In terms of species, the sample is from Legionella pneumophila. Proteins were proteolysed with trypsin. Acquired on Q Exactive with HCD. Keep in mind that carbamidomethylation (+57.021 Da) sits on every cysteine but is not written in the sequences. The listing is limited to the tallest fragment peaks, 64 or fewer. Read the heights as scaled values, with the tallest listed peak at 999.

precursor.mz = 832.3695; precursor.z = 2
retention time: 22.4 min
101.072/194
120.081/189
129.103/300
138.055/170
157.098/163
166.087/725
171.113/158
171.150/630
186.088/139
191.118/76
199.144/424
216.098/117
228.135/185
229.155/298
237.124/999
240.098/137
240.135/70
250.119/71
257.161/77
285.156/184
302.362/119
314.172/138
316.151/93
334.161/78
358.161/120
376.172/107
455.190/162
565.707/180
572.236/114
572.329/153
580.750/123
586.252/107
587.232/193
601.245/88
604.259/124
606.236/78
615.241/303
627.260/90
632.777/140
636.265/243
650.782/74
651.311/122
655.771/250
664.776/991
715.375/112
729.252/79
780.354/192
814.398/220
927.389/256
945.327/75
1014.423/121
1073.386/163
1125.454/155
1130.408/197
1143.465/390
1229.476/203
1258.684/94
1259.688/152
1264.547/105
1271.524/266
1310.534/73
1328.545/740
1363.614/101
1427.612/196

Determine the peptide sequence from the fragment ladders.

In neutral form, the 2+ precursor at m/z 832.3695 has a mass of 1662.724 Da.

b ladder, starting at 1.007 for a proton, read from the N-terminus:
b2 199.144: +198.137 = possibly V + V
b3 314.172: +115.028 = D
b ion 651.311: +337.139 = an unread stretch
b ion 780.354: +129.043 = E
b ion 927.389: +147.035 = M(+15.99)
b ion 1014.423: +87.034 = S
b ion 1143.465: +129.042 = E
b ion 1271.524: +128.059 = Q
b ion 1328.545: +57.021 = G
b ion 1427.612: +99.067 = V
Between the last b ion and the whole peptide (MH+ - H2O): 218.11 = a gap, perhaps A + F

These steps get as far as {198.137}D{337.139}EM[Oxidation]SEQGV{218.11}, leaving the gaps open.

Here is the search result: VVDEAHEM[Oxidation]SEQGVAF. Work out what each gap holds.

The gap of 198.137 is VV, calculated 198.137.
The gap of 337.139 is EAH, calculated 337.139.
The gap of 218.11 is AF, calculated 218.106.
Its calculated mass is 1662.720 Da, and the precursor gives 1662.724.

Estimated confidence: 99%
Peak assignments:
* 101.072 = Q immonium
* 120.081 = F immonium
* 129.103 = GV-CO internal
* 157.098 = GV internal
* 166.087 = y1
* 171.113 = VA internal
* 171.150 = a2
* 186.088 = QG internal
* 199.144 = b2
* 228.135 = GVA internal
* 237.124 = y2
* 285.156 = QGV internal
* 314.172 = b3
* 455.190 = b8-H2O^2
* 572.236 = b10^2
* 627.260 = b11-H2O^2
* 636.265 = b11^2
* 651.311 = b6
* 655.771 = b12-H2O^2
* 664.776 = b12^2
* 780.354 = b7
* 927.389 = b8
* 1014.423 = b9
* 1125.454 = b10-H2O
* 1143.465 = b10
* 1264.547 = b12-CH4SO
* 1271.524 = b11
* 1310.534 = b12-H2O
* 1328.545 = b12
* 1363.614 = b13-CH4SO
* 1427.612 = b13